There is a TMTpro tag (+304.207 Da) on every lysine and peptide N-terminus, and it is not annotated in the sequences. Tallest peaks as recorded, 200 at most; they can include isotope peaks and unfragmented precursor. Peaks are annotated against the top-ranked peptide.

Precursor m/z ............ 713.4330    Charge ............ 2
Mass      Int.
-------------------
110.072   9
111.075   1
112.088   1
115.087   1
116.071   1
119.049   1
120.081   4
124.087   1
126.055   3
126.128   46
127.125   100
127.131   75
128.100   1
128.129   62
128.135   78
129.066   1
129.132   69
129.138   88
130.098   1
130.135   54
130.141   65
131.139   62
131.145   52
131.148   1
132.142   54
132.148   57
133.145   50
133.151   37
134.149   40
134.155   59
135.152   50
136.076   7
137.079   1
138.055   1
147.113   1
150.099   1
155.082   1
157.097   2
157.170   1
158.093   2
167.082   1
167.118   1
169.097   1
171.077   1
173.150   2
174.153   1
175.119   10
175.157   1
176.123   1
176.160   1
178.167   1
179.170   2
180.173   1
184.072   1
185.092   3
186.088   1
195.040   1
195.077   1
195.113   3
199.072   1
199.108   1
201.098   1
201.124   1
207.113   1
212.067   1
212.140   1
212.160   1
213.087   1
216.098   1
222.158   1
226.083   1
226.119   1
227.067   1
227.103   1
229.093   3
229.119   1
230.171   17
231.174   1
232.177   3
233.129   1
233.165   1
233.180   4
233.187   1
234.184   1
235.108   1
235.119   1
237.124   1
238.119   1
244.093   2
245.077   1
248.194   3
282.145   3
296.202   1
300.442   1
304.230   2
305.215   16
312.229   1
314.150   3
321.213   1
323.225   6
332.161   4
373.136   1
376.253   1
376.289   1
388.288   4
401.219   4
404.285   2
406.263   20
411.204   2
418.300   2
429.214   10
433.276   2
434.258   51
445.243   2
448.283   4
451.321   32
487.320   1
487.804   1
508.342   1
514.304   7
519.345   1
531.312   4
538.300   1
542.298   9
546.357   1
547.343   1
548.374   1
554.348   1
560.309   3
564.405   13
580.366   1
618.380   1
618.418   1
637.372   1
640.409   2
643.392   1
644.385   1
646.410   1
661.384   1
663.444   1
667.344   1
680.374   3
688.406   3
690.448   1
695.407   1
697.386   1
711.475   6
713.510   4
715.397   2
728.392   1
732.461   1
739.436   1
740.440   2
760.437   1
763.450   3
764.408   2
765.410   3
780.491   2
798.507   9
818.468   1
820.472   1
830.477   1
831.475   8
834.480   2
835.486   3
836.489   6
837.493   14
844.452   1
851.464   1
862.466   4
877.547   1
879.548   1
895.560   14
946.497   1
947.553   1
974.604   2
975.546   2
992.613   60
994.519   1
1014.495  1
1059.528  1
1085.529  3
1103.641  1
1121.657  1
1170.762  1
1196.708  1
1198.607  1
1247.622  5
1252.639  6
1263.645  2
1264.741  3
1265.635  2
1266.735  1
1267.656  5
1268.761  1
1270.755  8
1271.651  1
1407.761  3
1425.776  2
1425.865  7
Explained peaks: y_1 (451.321); y_2 (564.405); y_3 (711.475); y_4 (798.507); y_5 (895.560); y_5^2 (448.283); y_6 (992.613); b_1 (434.258); b_2 (531.312); b_4 (715.397); b_5 (862.466); b_6 (975.546); y_4-H2O (780.491); y_5-H2O (877.547); y_6-H2O (974.604); y_6-H2O^2 (487.804); b_4-H2O (697.386); b_5-H2O (844.452); a_1 (406.263); a_6 (947.553); p (1425.865); int PS-CO (157.097); int PS-H2O (167.082); int PP-CO (167.118); int PS (185.092); int PP (195.113); int SF-CO (207.113); int SF (235.108); int PPS (282.145); int PSF-H2O (314.150); int PSF (332.161); int PPSF (429.214); int PSFI (445.243); int PPSFI (542.298); Imm-F (120.081); whole tag (305.215); tag reporter (126.128); tag reporter (127.125); tag reporter (127.131); tag reporter (128.129); tag reporter (128.135); tag reporter (129.132); tag reporter (129.138); tag reporter (130.135); tag reporter (130.141); tag reporter (131.139); tag reporter (131.145); tag reporter (131.148); tag reporter (132.142); tag reporter (132.148); tag reporter (133.145); tag reporter (133.151); tag reporter (134.149); tag reporter (134.155); tag reporter (135.152)
Candidate peptides:
  EPPSFIK [0.99]
Mods: only the fixed ones
Error: -0.7 ppm
Explained intensity: 84%
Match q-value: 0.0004
Organism: Homo sapiens
Residues the ladder does not order: none

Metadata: This one is from Homo sapiens. The digest was prepared with trypsin. Acquisition instrument: Q Exactive HF-X. Note that fragments of known charge are reported as if singly charged.